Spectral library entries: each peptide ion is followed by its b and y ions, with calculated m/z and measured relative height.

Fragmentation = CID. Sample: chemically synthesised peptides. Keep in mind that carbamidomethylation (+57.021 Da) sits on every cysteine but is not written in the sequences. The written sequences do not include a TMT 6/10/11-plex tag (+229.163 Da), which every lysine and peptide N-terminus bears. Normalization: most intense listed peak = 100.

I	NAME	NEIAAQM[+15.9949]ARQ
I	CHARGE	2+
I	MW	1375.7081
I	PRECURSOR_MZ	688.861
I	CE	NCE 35
#m/z	RelativeIntensity	annotation
473.256	2	b2+
586.340	1	b3+
615.827	2	b9++
657.377	100	b4+
728.414	2	b5+
791.383	1	y7+
904.467	1	y8+

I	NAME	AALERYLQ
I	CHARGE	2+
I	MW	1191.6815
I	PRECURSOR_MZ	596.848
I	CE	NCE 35
#m/z	RelativeIntensity	annotation
260.160	6	y2+
301.207	19	b1+
372.244	28	b2+
385.740	65	b5++
423.224	2	y3+
446.748	2	y7++
467.271	45	b6++
485.328	29	b3+
523.813	100	b7++
579.325	38	y4+
614.371	36	b4+
708.367	11	y5+
770.472	4	b5+
821.452	18	y6+
892.489	38	y7+
933.536	3	b6+
1046.620	10	b7+

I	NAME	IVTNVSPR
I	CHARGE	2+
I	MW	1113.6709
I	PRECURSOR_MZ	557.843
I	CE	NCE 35
#m/z	RelativeIntensity	annotation
175.119	16	y1+
229.640	5	y4++
272.172	13	y2+
343.254	47	b1+
359.204	10	y3+
386.719	1	y7++
442.323	31	b2+
458.272	14	y4+
543.370	33	b3+
572.315	9	y5+
657.413	43	b4+
673.363	39	y6+
756.482	47	b5+
772.431	100	y7+
843.514	85	b6+
940.567	15	b7+

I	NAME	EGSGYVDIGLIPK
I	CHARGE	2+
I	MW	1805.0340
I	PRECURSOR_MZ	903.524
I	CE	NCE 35
#m/z	RelativeIntensity	annotation
359.213	4	b1+
376.276	12	y1+
416.234	1	b2+
473.328	100	y2+
503.266	2	b3+
560.288	4	b4+
586.413	8	y3+
695.911	2	y11++
699.497	2	y4+
723.351	9	b5+
724.422	9	y12++
756.518	11	y5+
822.419	10	b6+
869.602	22	y6+
937.446	38	b7+
984.629	5	y7+
1050.531	10	b8+
1083.698	2	y8+
1107.552	7	b9+
1220.636	15	b10+
1333.720	20	b11+
1447.836	1	y12+

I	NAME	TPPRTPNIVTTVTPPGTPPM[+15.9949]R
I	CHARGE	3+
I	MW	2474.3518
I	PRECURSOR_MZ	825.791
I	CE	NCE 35
#m/z	RelativeIntensity	annotation
331.218	1	b1+
434.721	2	y8++
603.364	2	b9++
653.888	2	b10++
753.946	5	b12++
771.382	1	y7+
782.472	2	b5+
798.924	3	y15++
804.470	100	b13++
868.435	6	y8+
969.482	3	y9+
980.557	2	b17++
1073.078	3	y20++

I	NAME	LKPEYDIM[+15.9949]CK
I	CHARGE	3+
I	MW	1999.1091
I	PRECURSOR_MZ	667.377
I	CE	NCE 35
#m/z	RelativeIntensity	annotation
342.175	3	y3++
343.254	3	b1+
350.760	13	b2++
376.276	8	y1+
398.717	1	y4++
463.807	30	b4++
536.306	17	y2+
545.339	8	b5++
602.853	100	b6++
650.809	3	y8++
659.395	28	b7++
683.342	9	y3+
700.512	10	b2+
732.912	29	b8++
796.426	28	y4+
797.565	9	b3+
812.928	4	b9++
829.438	7	y9++
911.453	3	y5+
926.608	3	b4+
1074.516	7	y6+
1204.698	3	b6+
1300.611	5	y8+
1317.782	2	b7+

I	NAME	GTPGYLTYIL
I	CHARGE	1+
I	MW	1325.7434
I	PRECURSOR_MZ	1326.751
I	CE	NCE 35
#m/z	RelativeIntensity	annotation
388.239	3	b2+
542.314	4	b4+
705.377	19	b5+
818.461	24	b6+
919.509	29	b7+
939.519	15	y8+
1040.566	1	y9+
1082.572	63	b8+
1195.656	100	b9+

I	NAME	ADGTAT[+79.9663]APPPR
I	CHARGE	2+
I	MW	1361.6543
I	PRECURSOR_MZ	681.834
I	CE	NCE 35
#m/z	RelativeIntensity	annotation
272.172	8	y2+
301.207	8	b1+
359.668	3	y6++
369.224	4	y3+
416.234	36	b2+
445.710	2	y8++
466.277	100	y4+
473.256	6	b3+
474.221	5	y9++
531.734	6	y10++
537.314	71	y5+
574.303	10	b4+
645.341	19	b5+
718.328	2	y6+
789.365	6	y7+
826.355	3	b6+
897.392	12	b7+
947.435	23	y9+
994.444	2	b8+
1062.462	3	y10+
1091.497	4	b9+
1188.550	9	b10+

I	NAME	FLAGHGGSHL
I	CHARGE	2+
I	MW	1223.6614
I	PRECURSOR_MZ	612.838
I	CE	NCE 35
#m/z	RelativeIntensity	annotation
269.161	13	y2+
356.193	3	y3+
368.180	2	y8++
377.239	6	b1+
378.224	5	b5++
406.734	7	b6++
413.214	7	y4+
424.722	3	y9++
435.245	12	b7++
470.236	38	y5+
478.761	13	b8++
490.323	14	b2+
547.291	100	b9++
561.360	15	b3+
607.295	3	y6+
618.381	6	b4+
664.316	5	y7+
735.353	7	y8+
755.440	27	b5+
812.462	14	b6+
848.437	6	y9+
869.483	13	b7+
956.515	22	b8+